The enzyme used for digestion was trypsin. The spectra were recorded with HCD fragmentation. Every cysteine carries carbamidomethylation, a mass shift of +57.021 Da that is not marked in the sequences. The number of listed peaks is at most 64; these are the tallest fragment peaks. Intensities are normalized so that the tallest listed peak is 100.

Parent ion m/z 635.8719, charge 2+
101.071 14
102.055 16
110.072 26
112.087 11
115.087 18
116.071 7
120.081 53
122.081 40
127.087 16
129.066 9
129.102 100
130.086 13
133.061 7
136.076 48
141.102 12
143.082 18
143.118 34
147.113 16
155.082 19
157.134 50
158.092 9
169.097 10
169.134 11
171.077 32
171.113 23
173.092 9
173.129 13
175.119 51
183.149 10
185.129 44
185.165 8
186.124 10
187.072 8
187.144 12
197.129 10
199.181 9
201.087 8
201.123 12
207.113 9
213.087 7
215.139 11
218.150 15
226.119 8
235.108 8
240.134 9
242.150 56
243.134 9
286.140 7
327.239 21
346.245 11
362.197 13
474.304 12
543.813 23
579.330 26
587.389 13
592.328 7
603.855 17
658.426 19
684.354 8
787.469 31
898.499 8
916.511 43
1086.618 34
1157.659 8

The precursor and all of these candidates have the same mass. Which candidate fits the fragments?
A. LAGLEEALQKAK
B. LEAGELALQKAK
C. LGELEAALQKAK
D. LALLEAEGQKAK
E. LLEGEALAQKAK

Choice A (LAGLEEALQKAK). Match counts for b and y ions: 15 for A, 10 for B, 10 for C, 9 for D and 7 for E.

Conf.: very strong
Fragment annotation: 101.071 Q immonium, 102.055 E immonium, 129.102 y1-H2O, 130.086 y1-NH3, 147.113 y1, 157.134 a2, 185.129 b2, 201.123 y2-NH3, 218.150 y2, 242.150 b3, 346.245 y3, 474.304 y4, 543.813 y10++, 579.330 y11++, 587.389 y5, 658.426 y6, 684.354 b7, 787.469 y7, 898.499 y8-H2O, 916.511 y8, 1086.618 y10, 1157.659 y11